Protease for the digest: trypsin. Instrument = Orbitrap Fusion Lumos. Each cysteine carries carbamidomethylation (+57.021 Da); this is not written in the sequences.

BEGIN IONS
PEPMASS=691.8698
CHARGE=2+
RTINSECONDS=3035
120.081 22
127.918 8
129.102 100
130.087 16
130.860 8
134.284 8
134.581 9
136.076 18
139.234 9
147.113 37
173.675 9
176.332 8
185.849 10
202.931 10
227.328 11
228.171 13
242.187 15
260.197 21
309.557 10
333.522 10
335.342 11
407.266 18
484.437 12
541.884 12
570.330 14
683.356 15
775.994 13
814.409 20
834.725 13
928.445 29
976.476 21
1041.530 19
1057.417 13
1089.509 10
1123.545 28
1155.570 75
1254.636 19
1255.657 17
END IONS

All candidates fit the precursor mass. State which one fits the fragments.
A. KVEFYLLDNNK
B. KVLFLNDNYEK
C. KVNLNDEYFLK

The answer is KVNLNDEYFLK, option C. The b and y ion matches total 4 for A, 4 for B and 11 for C.

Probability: 0.99
Labelled peaks: 120.081: immonium F; 129.102: y(1)-H2O; 130.087: y(1)-NH3; 136.076: immonium Y; 147.113: y(1); 228.171: b(2); 242.187: y(2)-H2O; 260.197: y(2); 407.266: y(3); 570.330: y(4); 683.356: precursor-NH3++; 928.445: y(7); 976.476: b(8); 1041.530: y(8); 1123.545: b(9); 1155.570: y(9); 1254.636: y(10)